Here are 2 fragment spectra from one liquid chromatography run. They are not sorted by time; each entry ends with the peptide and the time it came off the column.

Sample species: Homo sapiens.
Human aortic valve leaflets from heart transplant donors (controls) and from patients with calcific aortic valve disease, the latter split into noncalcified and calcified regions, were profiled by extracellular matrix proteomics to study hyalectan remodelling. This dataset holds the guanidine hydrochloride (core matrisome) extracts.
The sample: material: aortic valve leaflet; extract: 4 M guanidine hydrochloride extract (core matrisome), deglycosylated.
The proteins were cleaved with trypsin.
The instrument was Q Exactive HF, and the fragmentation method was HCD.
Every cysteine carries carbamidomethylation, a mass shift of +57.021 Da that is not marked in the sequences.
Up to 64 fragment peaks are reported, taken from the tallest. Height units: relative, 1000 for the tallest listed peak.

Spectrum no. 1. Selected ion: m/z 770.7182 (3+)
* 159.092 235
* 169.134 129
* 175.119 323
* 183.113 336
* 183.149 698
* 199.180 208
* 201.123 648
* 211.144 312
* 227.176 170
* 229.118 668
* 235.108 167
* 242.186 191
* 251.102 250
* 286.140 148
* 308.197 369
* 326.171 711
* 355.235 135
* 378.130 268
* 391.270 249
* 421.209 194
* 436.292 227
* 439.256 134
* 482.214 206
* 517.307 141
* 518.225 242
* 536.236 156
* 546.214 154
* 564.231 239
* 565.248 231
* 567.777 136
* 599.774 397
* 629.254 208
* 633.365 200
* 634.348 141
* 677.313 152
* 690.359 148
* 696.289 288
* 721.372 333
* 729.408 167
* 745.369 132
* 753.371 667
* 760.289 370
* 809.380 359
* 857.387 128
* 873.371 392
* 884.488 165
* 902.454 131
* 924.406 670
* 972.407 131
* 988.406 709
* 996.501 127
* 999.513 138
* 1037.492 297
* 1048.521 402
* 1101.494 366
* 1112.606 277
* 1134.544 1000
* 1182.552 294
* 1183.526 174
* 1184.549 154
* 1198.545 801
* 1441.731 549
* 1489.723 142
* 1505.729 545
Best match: LDGN[+0.9840]YLKPPIPLDLMM[+15.9949]CFR
Conf.: 0.95
Assigned peaks: [(175.119, "y_1"), (482.214, "y_3"), (629.254, "y_4"), (760.289, "y_5"), (873.371, "y_6"), (988.406, "y_7"), (1101.494, "y_8"), (1198.545, "y_9"), (599.774, "y_9++"), (1505.729, "y_12"), (753.371, "y_12++"), (229.118, "b_2"), (286.140, "b_3"), (564.231, "b_5"), (677.313, "b_6"), (902.454, "b_8"), (999.513, "b_9"), (1112.606, "b_10"), (809.380, "y_6-CH4SO"), (924.406, "y_7-CH4SO"), (1037.492, "y_8-CH4SO"), (1134.544, "y_9-CH4SO"), (567.777, "y_9-CH4SO++"), (1441.731, "y_12-CH4SO"), (721.372, "y_12-CH4SO++"), (546.214, "b_5-H2O"), (201.123, "a_2"), (536.236, "a_5"), (308.197, "PPI internal"), (326.171, "PLD internal"), (436.292, "LKPP internal"), (439.256, "IPLD internal"), (633.365, "PPIPLD internal")]
tR = 83.7 min

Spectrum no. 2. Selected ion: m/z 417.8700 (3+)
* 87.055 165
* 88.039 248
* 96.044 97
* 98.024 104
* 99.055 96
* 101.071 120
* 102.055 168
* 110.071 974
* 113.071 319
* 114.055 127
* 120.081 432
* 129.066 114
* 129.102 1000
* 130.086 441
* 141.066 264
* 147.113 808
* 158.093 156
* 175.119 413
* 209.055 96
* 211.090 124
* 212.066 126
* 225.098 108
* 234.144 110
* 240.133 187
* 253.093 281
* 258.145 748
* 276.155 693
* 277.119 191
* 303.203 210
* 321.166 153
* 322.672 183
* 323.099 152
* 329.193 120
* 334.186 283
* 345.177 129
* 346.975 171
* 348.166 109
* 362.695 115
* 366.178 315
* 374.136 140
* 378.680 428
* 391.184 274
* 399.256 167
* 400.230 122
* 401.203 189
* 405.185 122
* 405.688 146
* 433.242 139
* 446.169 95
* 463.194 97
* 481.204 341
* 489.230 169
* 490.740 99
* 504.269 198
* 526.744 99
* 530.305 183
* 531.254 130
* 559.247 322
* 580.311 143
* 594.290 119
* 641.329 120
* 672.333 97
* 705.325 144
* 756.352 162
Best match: [+26.0157]-NNQIDHIDEK
Conf.: 0.85
Other candidates: other 0.15
Assigned peaks: [(147.113, "y_1"), (276.155, "y_2"), (391.184, "y_3"), (504.269, "y_4"), (641.329, "y_5"), (321.166, "y_5++"), (756.352, "y_6"), (378.680, "y_6++"), (141.066, "b_1"), (129.102, "y_1-H2O"), (130.086, "y_1-NH3"), (258.145, "y_2-H2O"), (490.740, "y_8-NH3++"), (113.071, "a_1"), (366.178, "IDH internal"), (481.204, "DHID internal"), (87.055, "imm(N)"), (88.039, "imm(D)"), (101.071, "imm(Q)"), (102.055, "imm(E)"), (110.071, "imm(H)")]
tR = 16.3 min